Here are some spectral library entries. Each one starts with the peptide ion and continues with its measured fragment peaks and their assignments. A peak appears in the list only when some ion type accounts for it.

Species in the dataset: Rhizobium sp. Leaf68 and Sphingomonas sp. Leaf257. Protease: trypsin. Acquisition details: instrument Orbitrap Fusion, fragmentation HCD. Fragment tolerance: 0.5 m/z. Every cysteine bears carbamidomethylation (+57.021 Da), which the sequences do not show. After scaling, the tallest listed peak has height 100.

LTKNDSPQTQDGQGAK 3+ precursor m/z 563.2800
129.1 40 y1-H2O
147.1 17 y1
187.2 30 a2
215.1 20 b2
275.2 21 y3
343.2 17 b3
385.3 18 y4-H2O
403.2 17 y4
442.9 16 b8^2+
457.3 15 b4
460.2 57 y5
515.4 35 y10^2+
575.3 97 y6
641.3 36 b6-H2O
659.4 70 b6
660.4 23 b6 isotope
686.3 34 y7-NH3
703.3 41 y7
704.3 21 y7 isotope
737.5 28 y14^2+
771.4 23 b15^2+
804.4 100 y8
805.4 40 y8 isotope
Probability: 0.99

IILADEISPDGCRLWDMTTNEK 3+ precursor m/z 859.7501
147.2 5 y1
199.2 100 a2
227.2 78 b2
276.1 4 y2
340.2 19 b3
390.2 5 y3
411.3 6 b4
491.3 7 y4
637.3 6 b6-H2O
655.4 5 b6
723.4 19 y6
724.5 5 y6 isotope
756.0 21 y12^2+
813.6 4 y13^2+
862.1 47 y14^2+
905.5 57 y15^2+
962.0 29 y16^2+
1024.4 4 y8
1026.7 17 y17^2+
1084.0 23 y18^2+
1119.7 15 y19^2+
Probability: 0.99

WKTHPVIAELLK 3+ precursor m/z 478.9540
129.1 67 y1-H2O
147.0 52 y1
158.0 39 b2^2+
159.1 71 imm(W)
260.2 23 y2
373.3 24 y3
441.9 46 y8^2+
473.0 14 precursor-H2O^3+
502.3 21 y4
510.4 50 y9^2+
531.8 25 b9^2+
536.3 18 b4-NH3
553.3 37 b4
573.3 31 y5
624.9 32 y11^2+
686.5 100 y6
687.5 20 y6 isotope
785.6 27 y7
882.6 64 y8
883.6 21 y8 isotope
Probability: 0.99

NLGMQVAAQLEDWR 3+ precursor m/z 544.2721
175.1 37 y1
200.1 59 a2
285.3 13 b3
361.2 100 y2
362.2 33 y2 isotope
416.2 16 b4
476.2 17 y3
605.3 34 y4
643.4 37 b6
718.4 26 y5
846.4 16 y6
917.5 17 y7
988.5 14 y8
Probability: 0.99